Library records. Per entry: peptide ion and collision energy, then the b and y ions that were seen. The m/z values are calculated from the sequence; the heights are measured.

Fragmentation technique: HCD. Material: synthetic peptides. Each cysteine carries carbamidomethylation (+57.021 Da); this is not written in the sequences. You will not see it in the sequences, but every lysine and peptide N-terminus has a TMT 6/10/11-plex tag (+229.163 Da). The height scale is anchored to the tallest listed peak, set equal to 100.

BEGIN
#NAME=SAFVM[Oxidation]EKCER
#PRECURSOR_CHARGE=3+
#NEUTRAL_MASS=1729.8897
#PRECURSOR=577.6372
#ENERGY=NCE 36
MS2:
(175.119 77) y1
(304.162 8) y2
(317.202 18) b1
(388.239 34) b2
(411.229 48) y4^2+
(464.192 7) y3
(475.750 14) y5^2+
(535.308 100) b3
(549.268 2) y6^2+
(634.376 64) b4
(672.336 4) y8^2+
(707.855 5) y9^2+
(714.375 7) b8^2+
(778.896 19) b9^2+
(781.412 8) b5
(821.450 5) y4
(910.454 3) b6
(950.493 5) y5
(1196.596 3) y7
END

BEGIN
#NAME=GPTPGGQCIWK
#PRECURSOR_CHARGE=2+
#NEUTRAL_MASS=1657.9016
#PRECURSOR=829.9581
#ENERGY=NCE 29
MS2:
(287.192 55) b1
(376.276 82) y1
(384.244 7) b2
(485.292 100) b3
(562.355 66) y2
(587.816 38) y8^2+
(638.339 3) y9^2+
(639.366 9) b5
(675.439 13) y3
(686.866 14) y10^2+
(696.388 8) b6
(824.446 15) b7
(835.470 15) y4
(963.528 4) y5
(984.477 13) b8
(1020.550 6) y6
(1077.571 5) y7
(1097.561 17) b9
(1174.624 42) y8
(1275.672 2) y9
(1283.640 11) b10
(1372.724 7) y10
END

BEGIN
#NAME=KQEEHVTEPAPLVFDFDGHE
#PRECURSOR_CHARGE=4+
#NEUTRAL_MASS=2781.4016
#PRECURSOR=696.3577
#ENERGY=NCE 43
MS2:
(148.060 11) y1
(285.119 19) y2
(294.218 6) b1^2+
(342.141 17) y3
(358.247 4) b2^2+
(370.882 16) b5^3+
(422.768 16) b3^2+
(437.587 8) b7^3+
(457.168 13) y4
(480.601 11) b8^3+
(487.290 51) b4^2+
(512.952 6) b9^3+
(555.819 100) b5^2+
(587.428 10) b1
(604.236 8) y5
(605.353 32) b6^2+
(655.877 10) b7^2+
(715.487 4) b2
(719.263 10) y6
(720.398 22) b8^2+
(768.925 10) b9^2+
(804.443 7) b10^2+
(866.332 11) y7
(973.572 10) b4
END

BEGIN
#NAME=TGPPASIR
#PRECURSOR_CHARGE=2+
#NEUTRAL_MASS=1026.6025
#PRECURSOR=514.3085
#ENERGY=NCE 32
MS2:
(175.119 100) y1
(288.203 18) y2
(331.218 27) b1
(388.239 25) b2
(543.325 6) y5
(640.378 15) y6
(653.382 29) b5
(697.399 38) y7
(740.414 58) b6
(853.498 35) b7
END

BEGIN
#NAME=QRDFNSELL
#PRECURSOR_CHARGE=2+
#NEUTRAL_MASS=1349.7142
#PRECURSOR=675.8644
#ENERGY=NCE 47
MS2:
(132.102 54) y1
(245.186 32) y2
(358.229 100) b1
(374.229 5) y3
(388.716 22) b4^2+
(445.738 95) b5^2+
(489.254 46) b6^2+
(514.330 24) b2
(553.775 32) b7^2+
(629.357 27) b3
(776.425 14) b4
(890.468 22) b5
(977.500 8) b6
(1106.543 11) b7
END

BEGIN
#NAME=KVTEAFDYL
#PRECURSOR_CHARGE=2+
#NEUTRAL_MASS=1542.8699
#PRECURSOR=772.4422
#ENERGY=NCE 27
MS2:
(295.165 5) y2
(458.797 7) b4^2+
(494.316 8) b5^2+
(567.850 13) b6^2+
(587.428 1) b1
(625.363 100) b7^2+
(686.497 1) b2
(706.895 42) b8^2+
(916.587 1) b4
(987.624 1) b5
(1134.692 1) b6
(1249.719 2) b7
END

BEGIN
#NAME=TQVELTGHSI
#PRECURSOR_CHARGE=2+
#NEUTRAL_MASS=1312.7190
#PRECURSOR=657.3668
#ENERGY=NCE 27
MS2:
(110.071 20) immonium H
(219.134 4) y2
(331.218 2) b1
(356.193 14) y3
(413.214 10) y4
(459.276 1) b2
(514.262 7) y5
(548.303 93) b8^2+
(558.345 4) b3
(591.819 100) b9^2+
(627.346 5) y6
(687.387 10) b4
(756.389 1) y7
(800.472 12) b5
(901.519 13) b6
(958.541 28) b7
(983.516 1) y9
(1095.600 2) b8
END

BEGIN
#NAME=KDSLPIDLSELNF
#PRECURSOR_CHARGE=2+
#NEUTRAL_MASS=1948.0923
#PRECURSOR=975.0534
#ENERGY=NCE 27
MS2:
(280.129 12) y2
(393.213 5) y3
(522.256 2) y4
(556.858 11) b6^2+
(587.428 3) b1
(609.288 2) y5
(614.371 77) b7^2+
(670.913 29) b8^2+
(702.455 15) b2
(714.429 21) b9^2+
(722.372 3) y6
(778.950 100) b10^2+
(789.487 4) b3
(835.492 63) b11^2+
(837.399 1) y7
(892.514 43) b12^2+
(902.571 26) b4
(1047.536 5) y9
(1112.708 5) b6
(1227.735 7) b7
(1340.819 4) b8
(1427.851 2) b9
(1556.894 2) b10
END

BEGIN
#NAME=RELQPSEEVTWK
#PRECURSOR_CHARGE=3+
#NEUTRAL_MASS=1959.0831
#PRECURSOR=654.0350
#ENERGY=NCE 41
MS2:
(193.639 6) b1^2+
(258.161 20) b2^2+
(314.703 9) b3^2+
(376.276 100) y1
(378.732 42) b4^2+
(386.271 13) b1
(427.258 17) b5^2+
(470.774 27) b6^2+
(515.314 11) b2
(535.296 49) b7^2+
(562.355 71) y2
(599.817 49) b8^2+
(628.398 25) b3
(649.351 5) b9^2+
(663.403 73) y3
(756.457 33) b4
(762.471 19) y4
(891.514 10) y5
(940.541 5) b6
(1020.556 5) y6
(1069.584 16) b7
(1107.588 4) y7
(1198.627 19) b8
(1204.641 3) y8
END

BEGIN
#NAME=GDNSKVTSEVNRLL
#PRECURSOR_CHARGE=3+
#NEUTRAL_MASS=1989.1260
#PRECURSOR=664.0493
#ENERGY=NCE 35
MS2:
(402.219 50) b2
(480.779 50) b5^2+
(530.314 50) b6^2+
(580.837 50) b7^2+
(688.875 100) b9^2+
(738.409 50) b10^2+
(794.965 50) y12^2+
(931.521 25) y8
END